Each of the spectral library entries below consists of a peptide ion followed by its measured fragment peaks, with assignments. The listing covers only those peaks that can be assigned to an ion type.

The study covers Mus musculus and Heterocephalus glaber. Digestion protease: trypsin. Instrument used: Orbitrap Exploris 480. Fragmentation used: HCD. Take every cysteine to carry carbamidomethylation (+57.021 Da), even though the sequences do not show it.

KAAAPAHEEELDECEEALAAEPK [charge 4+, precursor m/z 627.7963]
110.071	73 (imm H)
129.103	378 (y1-H2O)
133.043	232 (imm C(cam))
147.113	133 (y1)
157.136	79 (int(AL-CO))
185.128	86 (int(AL))
226.155	115 (y2-H2O)
244.165	929 (y2)
259.094	148 (int(EE))
290.081	123 (int(EC))
342.215	204 (b4)
355.200	252 (y3-H2O)
388.702	78 (b8(2+))
444.246	281 (y4)
515.283	800 (y5)
517.747	308 (b10(2+))
574.292	341 (b11(2+))
622.806	100 (b12-H2O(2+))
631.806	999 (b12(2+))
647.366	136 (b7)
687.322	105 (b13-H2O(2+))
696.329	691 (b13(2+))
699.405	555 (y7)
776.348	245 (b14(2+))
828.445	414 (y8)
840.863	294 (b15(2+))
905.383	100 (b16(2+))
905.880	162 (b16(2+)+i)
940.891	139 (b17(2+))
1262.592	156 (b12)
Estimated probability: 99%

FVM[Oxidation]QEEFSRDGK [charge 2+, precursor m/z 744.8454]
120.081	810 (imm F)
129.103	320 (y1-H2O)
204.134	292 (y2)
219.150	945 (a2)
247.144	479 (b2)
276.102	294 (int(M[Oxidation]Q))
394.177	424 (b3)
589.779	507 (y10-CH4SO(2+))
621.777	344 (y10(2+))
622.276	362 (y10(2+)+i)
709.361	857 (y6)
838.404	687 (y7)
967.453	999 (y8)
1078.495	317 (y9-NH3)
1095.510	792 (y9)
1178.544	687 (y10-CH4SO)
1242.547	418 (y10)
Estimated probability: 99%

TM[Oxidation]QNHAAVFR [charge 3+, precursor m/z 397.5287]
110.072	362 (imm H)
120.082	136 (imm F)
175.119	269 (y1)
249.091	102 (b2)
305.162	211 (y2-NH3)
322.187	217 (y2)
350.701	104 (y6(2+))
407.725	145 (y7(2+))
421.257	330 (y3)
463.236	312 (y8-NH3(2+))
492.293	999 (y4)
513.269	216 (y9-CH4SO(2+))
545.272	176 (y9(2+))
563.333	751 (y5)
700.391	304 (y6)
814.429	140 (y7)
Estimated probability: 99%

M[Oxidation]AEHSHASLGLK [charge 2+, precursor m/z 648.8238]
129.103	199 (y1-H2O)
147.113	346 (y1)
191.087	180 (a2)
219.081	225 (b2)
317.220	219 (y3)
434.175	250 (b8(2+))
475.264	255 (y9(2+))
519.229	237 (b10(2+))
575.301	238 (y11(2+))
588.372	198 (y6)
616.825	999 (p-CH4SO(2+))
725.437	202 (y7)
812.469	526 (y8)
867.345	210 (b8)
949.536	238 (y9)
Estimated probability: 99%